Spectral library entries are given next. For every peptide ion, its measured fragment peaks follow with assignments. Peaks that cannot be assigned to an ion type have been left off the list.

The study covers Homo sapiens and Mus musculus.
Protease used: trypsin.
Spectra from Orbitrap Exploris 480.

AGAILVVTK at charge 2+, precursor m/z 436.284
peak_mz=129.065 rel_int=79.25 ann=b2
peak_mz=129.102 rel_int=100.00 ann=y1-18
peak_mz=130.086 rel_int=31.68 ann=y1-17
peak_mz=147.112 rel_int=55.31 ann=y1
peak_mz=200.102 rel_int=46.30 ann=b3
peak_mz=248.160 rel_int=84.85 ann=y2
peak_mz=313.187 rel_int=12.14 ann=b4
peak_mz=347.228 rel_int=56.32 ann=y3
peak_mz=446.298 rel_int=37.98 ann=y4
peak_mz=559.380 rel_int=74.23 ann=y5
peak_mz=672.465 rel_int=29.58 ann=y6
peak_mz=800.523 rel_int=14.46 ann=y8
Chance of being right: 99%

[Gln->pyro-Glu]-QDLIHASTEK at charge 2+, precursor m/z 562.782
peak_mz=129.102 rel_int=74.95 ann=y1-18
peak_mz=130.086 rel_int=71.24 ann=y1-17
peak_mz=147.112 rel_int=73.29 ann=y1
peak_mz=181.108 rel_int=7.38 ann=internal HA-28
peak_mz=209.103 rel_int=37.57 ann=internal HA
peak_mz=231.097 rel_int=6.50 ann=internal TE
peak_mz=251.150 rel_int=8.97 ann=internal IH
peak_mz=258.144 rel_int=24.95 ann=y2-18
peak_mz=276.155 rel_int=16.41 ann=y2
peak_mz=296.135 rel_int=12.68 ann=internal HAS
peak_mz=312.155 rel_int=9.16 ann=a3
peak_mz=327.664 rel_int=5.29 ann=y6-18^2
peak_mz=336.669 rel_int=79.74 ann=y6^2
peak_mz=340.150 rel_int=11.18 ann=b3
peak_mz=377.203 rel_int=13.76 ann=y3
peak_mz=393.211 rel_int=14.73 ann=y7^2
peak_mz=397.183 rel_int=6.60 ann=internal HAST
peak_mz=446.225 rel_int=4.20 ann=y4-18
peak_mz=449.753 rel_int=6.20 ann=y8^2
peak_mz=464.235 rel_int=44.04 ann=y4
peak_mz=517.262 rel_int=8.08 ann=y5-18
peak_mz=535.272 rel_int=77.49 ann=y5
peak_mz=590.293 rel_int=66.94 ann=b5
peak_mz=633.334 rel_int=5.96 ann=a6
peak_mz=654.320 rel_int=16.42 ann=y6-18
peak_mz=661.330 rel_int=37.21 ann=b6
peak_mz=672.331 rel_int=100.00 ann=y6
peak_mz=720.367 rel_int=3.69 ann=a7
peak_mz=730.351 rel_int=11.62 ann=b7-18
peak_mz=748.362 rel_int=20.42 ann=b7
peak_mz=767.399 rel_int=1.97 ann=y7-18
peak_mz=785.414 rel_int=11.44 ann=y7
peak_mz=821.414 rel_int=2.88 ann=a8
peak_mz=831.397 rel_int=23.56 ann=b8-18
peak_mz=849.411 rel_int=5.22 ann=b8
peak_mz=950.456 rel_int=3.55 ann=a9
peak_mz=960.442 rel_int=7.78 ann=b9-18
peak_mz=978.453 rel_int=7.09 ann=b9
Chance of being right: 99%

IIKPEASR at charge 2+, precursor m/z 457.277
peak_mz=158.092 rel_int=2.52 ann=y1-17
peak_mz=175.119 rel_int=11.39 ann=y1
peak_mz=199.180 rel_int=29.59 ann=a2
peak_mz=226.155 rel_int=1.56 ann=internal KP
peak_mz=227.102 rel_int=3.60 ann=internal PE
peak_mz=227.175 rel_int=4.20 ann=b2
peak_mz=242.186 rel_int=6.61 ann=internal IK
peak_mz=280.145 rel_int=8.76 ann=y5^2
peak_mz=298.139 rel_int=3.27 ann=internal PEA
peak_mz=316.162 rel_int=1.45 ann=y3-17
peak_mz=333.188 rel_int=10.36 ann=y3
peak_mz=335.679 rel_int=5.52 ann=y6-17^2
peak_mz=344.193 rel_int=14.82 ann=y6^2
peak_mz=462.230 rel_int=4.90 ann=y4
peak_mz=541.272 rel_int=3.31 ann=y5-18
peak_mz=542.255 rel_int=4.82 ann=y5-17
peak_mz=559.283 rel_int=100.00 ann=y5
peak_mz=669.367 rel_int=2.47 ann=y6-18
peak_mz=670.353 rel_int=3.29 ann=y6-17
peak_mz=687.378 rel_int=33.67 ann=y6
peak_mz=800.463 rel_int=5.65 ann=y7
Chance of being right: 99%

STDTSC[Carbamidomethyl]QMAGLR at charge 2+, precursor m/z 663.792
peak_mz=133.043 rel_int=8.55 ann=immonium C(cam)
peak_mz=158.092 rel_int=4.32 ann=y1-17
peak_mz=161.092 rel_int=47.12 ann=a2
peak_mz=171.076 rel_int=56.59 ann=b2-18
peak_mz=175.119 rel_int=36.65 ann=y1
peak_mz=189.087 rel_int=50.83 ann=b2
peak_mz=199.071 rel_int=9.59 ann=internal TD-18
peak_mz=217.082 rel_int=31.23 ann=internal TD
peak_mz=248.070 rel_int=6.37 ann=internal SC[Carbamidomethyl]
peak_mz=286.103 rel_int=38.65 ann=b3-18
peak_mz=288.203 rel_int=6.89 ann=y2
peak_mz=289.096 rel_int=8.26 ann=internal C[Carbamidomethyl]Q
peak_mz=300.119 rel_int=5.07 ann=internal TDT-18
peak_mz=304.114 rel_int=16.11 ann=b3
peak_mz=318.130 rel_int=4.15 ann=internal TDT
peak_mz=328.198 rel_int=4.62 ann=y3-17
peak_mz=345.225 rel_int=36.18 ann=y3
peak_mz=376.129 rel_int=6.27 ann=internal SC[Carbamidomethyl]Q
peak_mz=387.151 rel_int=9.05 ann=b4-18
peak_mz=399.235 rel_int=4.28 ann=y4-17
peak_mz=405.162 rel_int=9.98 ann=b4
peak_mz=409.687 rel_int=2.26 ann=y7-17^2
peak_mz=416.262 rel_int=40.21 ann=y4
peak_mz=418.200 rel_int=5.65 ann=y7^2
peak_mz=420.137 rel_int=3.02 ann=internal C[Carbamidomethyl]QM
peak_mz=474.183 rel_int=5.57 ann=b5-18
peak_mz=503.234 rel_int=1.38 ann=y9-18^2
peak_mz=507.169 rel_int=2.21 ann=internal SC[Carbamidomethyl]QM
peak_mz=530.276 rel_int=2.41 ann=y5-17
peak_mz=547.303 rel_int=42.55 ann=y5
peak_mz=560.748 rel_int=2.57 ann=y10-18^2
peak_mz=611.273 rel_int=1.54 ann=y11-18^2
peak_mz=634.216 rel_int=1.50 ann=b6-18
peak_mz=658.335 rel_int=11.44 ann=y6-17
peak_mz=675.361 rel_int=45.83 ann=y6
peak_mz=818.365 rel_int=6.01 ann=y7-17
peak_mz=835.391 rel_int=75.29 ann=y7
peak_mz=904.410 rel_int=4.93 ann=y8-18
peak_mz=905.399 rel_int=6.37 ann=y8-17
peak_mz=922.423 rel_int=100.00 ann=y8
peak_mz=1005.461 rel_int=4.32 ann=y9-18
peak_mz=1023.471 rel_int=57.13 ann=y9
peak_mz=1120.487 rel_int=10.93 ann=y10-18
peak_mz=1138.498 rel_int=65.23 ann=y10
Chance of being right: 99%